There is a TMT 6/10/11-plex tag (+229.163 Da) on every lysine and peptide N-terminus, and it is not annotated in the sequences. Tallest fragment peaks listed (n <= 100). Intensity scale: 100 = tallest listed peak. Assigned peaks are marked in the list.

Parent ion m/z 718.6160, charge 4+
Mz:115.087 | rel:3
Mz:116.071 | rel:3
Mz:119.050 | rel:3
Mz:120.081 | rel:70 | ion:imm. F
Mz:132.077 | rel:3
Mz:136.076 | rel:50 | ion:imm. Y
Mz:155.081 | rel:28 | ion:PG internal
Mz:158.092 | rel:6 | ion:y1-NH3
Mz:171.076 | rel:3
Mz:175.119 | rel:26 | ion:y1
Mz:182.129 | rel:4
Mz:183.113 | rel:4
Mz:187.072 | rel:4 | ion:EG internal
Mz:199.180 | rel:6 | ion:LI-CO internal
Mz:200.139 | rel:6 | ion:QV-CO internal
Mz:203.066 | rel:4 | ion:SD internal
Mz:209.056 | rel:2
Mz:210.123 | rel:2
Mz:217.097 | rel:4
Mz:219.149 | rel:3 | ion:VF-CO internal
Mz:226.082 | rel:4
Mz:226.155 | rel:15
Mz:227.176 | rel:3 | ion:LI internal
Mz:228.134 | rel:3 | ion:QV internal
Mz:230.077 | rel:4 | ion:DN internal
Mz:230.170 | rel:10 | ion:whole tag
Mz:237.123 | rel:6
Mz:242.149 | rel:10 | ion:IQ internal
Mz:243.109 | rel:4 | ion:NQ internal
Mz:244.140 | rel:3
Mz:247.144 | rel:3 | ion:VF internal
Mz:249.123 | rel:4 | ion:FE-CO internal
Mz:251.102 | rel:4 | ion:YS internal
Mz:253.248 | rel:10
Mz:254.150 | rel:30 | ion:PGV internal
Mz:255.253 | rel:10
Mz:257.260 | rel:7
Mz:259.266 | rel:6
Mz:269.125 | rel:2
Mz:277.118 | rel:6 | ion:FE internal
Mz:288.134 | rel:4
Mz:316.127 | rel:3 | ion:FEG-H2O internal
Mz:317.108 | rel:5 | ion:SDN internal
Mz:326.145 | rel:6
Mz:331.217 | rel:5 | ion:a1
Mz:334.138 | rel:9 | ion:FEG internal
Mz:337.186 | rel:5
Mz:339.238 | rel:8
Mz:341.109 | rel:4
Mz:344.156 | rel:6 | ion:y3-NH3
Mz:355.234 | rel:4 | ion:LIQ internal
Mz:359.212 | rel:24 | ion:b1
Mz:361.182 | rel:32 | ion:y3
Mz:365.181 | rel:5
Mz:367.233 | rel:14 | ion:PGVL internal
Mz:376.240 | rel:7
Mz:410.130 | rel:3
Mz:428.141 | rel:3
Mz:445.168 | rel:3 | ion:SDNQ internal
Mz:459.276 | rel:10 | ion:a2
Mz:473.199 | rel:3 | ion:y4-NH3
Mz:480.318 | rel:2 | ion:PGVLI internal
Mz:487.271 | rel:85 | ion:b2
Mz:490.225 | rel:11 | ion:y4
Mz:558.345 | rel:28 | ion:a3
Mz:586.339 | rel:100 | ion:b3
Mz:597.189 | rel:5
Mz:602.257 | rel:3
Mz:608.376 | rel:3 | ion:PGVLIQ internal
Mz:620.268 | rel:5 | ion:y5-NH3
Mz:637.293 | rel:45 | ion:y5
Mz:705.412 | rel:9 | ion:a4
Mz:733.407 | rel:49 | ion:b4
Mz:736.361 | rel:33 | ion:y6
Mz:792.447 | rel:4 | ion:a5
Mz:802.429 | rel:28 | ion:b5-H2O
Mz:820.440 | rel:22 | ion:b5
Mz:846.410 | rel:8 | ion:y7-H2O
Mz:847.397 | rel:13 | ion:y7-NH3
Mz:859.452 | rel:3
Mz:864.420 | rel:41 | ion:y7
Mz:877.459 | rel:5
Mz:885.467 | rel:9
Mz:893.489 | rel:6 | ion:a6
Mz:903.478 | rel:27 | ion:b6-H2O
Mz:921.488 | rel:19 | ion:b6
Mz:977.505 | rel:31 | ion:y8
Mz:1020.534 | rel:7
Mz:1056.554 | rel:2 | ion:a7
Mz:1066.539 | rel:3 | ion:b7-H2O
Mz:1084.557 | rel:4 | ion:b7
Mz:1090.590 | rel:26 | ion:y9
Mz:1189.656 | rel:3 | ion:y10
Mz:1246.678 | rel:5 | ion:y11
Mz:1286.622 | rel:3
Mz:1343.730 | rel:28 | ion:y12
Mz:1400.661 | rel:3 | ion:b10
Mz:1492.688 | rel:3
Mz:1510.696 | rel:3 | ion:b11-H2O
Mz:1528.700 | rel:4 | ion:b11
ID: EQVFSTYSDNQPGVLIQVFEGER
Probability correct: 0.99
Mods: only the fixed ones
Chemical formula: C125[13C]4H196N31[15N]O42
Mass error: +2.1 ppm
Share of listed intensity explained: 86%
Cleavages seen: 19 of 22
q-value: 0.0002
Order not fixed by the main ion series: S8-N10, G21-E22

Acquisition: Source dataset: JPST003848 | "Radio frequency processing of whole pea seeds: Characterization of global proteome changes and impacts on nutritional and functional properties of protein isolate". Organism: Lathyrus oleraceus subsp. oleraceus. Conditions of this sample: material: seed protein isolate. enzyme=trypsin. Tandem mass spectra were obtained on Q Exactive.